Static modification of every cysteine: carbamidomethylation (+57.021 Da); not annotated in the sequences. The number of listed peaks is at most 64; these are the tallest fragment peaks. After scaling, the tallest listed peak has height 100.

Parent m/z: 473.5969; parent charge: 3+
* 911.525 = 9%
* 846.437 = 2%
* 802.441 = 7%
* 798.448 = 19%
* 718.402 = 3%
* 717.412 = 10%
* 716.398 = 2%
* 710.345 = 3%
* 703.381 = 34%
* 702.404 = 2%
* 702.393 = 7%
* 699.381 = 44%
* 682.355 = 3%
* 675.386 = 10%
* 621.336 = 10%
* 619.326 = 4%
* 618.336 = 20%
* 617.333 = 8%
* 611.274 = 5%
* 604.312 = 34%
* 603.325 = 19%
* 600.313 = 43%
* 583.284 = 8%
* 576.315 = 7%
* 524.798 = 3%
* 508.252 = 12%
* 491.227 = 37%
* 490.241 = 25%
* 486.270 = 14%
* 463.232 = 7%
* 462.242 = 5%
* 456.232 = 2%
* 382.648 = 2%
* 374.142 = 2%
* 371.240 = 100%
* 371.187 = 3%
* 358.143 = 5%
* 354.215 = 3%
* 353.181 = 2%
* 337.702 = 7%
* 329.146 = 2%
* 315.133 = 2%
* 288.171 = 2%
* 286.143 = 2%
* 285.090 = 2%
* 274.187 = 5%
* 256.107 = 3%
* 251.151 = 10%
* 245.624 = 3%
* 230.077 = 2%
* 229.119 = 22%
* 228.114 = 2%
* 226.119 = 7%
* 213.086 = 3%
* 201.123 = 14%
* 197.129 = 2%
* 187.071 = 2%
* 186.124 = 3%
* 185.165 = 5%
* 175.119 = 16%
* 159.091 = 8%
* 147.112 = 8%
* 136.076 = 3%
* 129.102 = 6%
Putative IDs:
  QEIHLVVNDPVR (prob. 99%)
Theoretical neutral mass: 1417.7678 Da | Bonds covered: 9 of 11 | Measured neutral mass: 1417.769 Da | Order not fixed by the main ion series: Q1-I3
Fragment matches: y1 +R at 175.12, y2 +V at 274.19, y3 +P at 371.24, y3++ at 186.12, y4 +D at 486.27, y5 +N at 600.31, y6 +V at 699.38, y7 +V at 798.45, y8 +L at 911.53, y9++ +H at 524.80, b4 at 508.25, b5 +L at 621.34, y3-NH3 at 354.22, y5-NH3 at 583.28, y6-NH3 at 682.36, b3-H2O at 353.18, b4-H2O at 490.24, b4-NH3 at 491.23, b4-H2O++ at 245.62, b5-H2O at 603.33, b5-NH3 at 604.31, b6-H2O at 702.39, b6-NH3 at 703.38, b7-NH3 at 802.44, int. PV at 197.13, int. DP at 213.09, int. ND at 230.08, int. IH at 251.15, int. VND at 329.15

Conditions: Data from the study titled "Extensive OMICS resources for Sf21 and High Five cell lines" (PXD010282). The study's record names Spodoptera frugiperda and Trichoplusia ni. Sample conditions: strain: High Five; material: cells; extract: tryptic peptides, high pH reversed-phase prefractionated; method: MaxQuant Andromeda peak list, HCD FTMS. The sample was digested using trypsin. Note that fragments of known charge are reported as if singly charged.